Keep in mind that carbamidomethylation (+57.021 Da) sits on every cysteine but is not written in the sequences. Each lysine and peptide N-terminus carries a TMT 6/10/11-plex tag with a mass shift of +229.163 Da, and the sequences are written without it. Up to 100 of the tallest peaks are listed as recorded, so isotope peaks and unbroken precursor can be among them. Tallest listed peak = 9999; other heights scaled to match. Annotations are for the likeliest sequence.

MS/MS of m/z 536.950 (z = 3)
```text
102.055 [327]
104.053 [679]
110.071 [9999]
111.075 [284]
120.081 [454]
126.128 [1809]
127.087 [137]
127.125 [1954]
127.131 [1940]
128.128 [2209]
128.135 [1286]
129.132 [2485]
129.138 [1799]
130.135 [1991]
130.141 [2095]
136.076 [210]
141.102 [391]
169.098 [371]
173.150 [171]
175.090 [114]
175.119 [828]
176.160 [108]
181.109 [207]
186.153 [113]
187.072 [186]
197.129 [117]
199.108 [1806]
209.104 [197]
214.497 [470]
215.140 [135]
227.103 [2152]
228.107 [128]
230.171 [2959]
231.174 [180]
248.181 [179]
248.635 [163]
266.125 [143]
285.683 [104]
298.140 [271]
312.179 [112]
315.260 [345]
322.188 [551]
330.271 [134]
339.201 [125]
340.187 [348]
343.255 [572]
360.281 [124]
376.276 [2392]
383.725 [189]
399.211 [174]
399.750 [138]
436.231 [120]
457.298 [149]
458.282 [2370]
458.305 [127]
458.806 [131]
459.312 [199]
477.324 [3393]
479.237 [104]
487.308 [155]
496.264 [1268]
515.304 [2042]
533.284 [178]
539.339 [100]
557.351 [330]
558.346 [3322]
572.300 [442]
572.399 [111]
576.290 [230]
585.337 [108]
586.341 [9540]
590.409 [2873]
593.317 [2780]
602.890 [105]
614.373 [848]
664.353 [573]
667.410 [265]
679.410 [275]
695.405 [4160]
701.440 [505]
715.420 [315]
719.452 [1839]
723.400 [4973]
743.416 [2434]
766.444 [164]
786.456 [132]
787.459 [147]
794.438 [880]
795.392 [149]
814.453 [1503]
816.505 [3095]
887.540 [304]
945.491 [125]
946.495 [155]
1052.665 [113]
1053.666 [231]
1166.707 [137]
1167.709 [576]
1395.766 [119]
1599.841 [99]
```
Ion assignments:
mz,ion
102.055,imm E
104.053,imm M
110.071,imm H
111.075,imm H M+1
126.128,tag reporter
127.125,tag reporter
127.131,tag reporter
128.128,tag reporter
128.135,tag reporter
129.132,tag reporter
129.138,tag reporter
130.135,tag reporter
130.141,tag reporter
175.119,y1
230.171,cleaved tag
231.174,cleaved tag M+1
248.635,y4^2+
312.179,y2
315.260,a1
343.255,b1
399.211,y3
458.282,b2
479.237,y4-17
496.264,y4
539.339,b3-18
557.351,b3
576.290,y11^2+
593.317,y5
614.373,b4
664.353,y6
715.420,a5
743.416,b5
786.456,a6
795.392,y7
814.453,b6
945.491,b7
Proposed peptides: {"LDVGEAMAPPSHR": "99%"}
Elemental formula: C66[13C]4H114N19[15N]O21S
Theoretical neutral mass: 1607.8293 Da
Matched intensity: 47%
Backbone bonds with an ion: 12 of 12
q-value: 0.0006
Protein: Proline-, glutamic acid- and leucine-rich protein 1 (PELP1, Q8IZL8)
Protein positions: 499-511
Measured neutral mass: 1607.828 Da
Order not fixed by the main ion series: none

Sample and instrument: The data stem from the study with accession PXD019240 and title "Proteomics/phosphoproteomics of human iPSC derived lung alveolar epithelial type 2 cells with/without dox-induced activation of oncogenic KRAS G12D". Organism(s): Homo sapiens. Conditions of this sample: strain: iPSC line with NKX2-1 GFP and SFTPC tdTomato reporters; material: iPSC-derived alveolar epithelial type 2 cells; genotype: doxycycline-inducible KRAS G12D in AAVS1; extract: whole proteome; tmt mix: doxycycline vs vehicle. Peptides were generated by digestion with trypsin. Mass spectrometer: Q Exactive HF-X. Charge deconvolution was applied to those fragments whose charge was readable.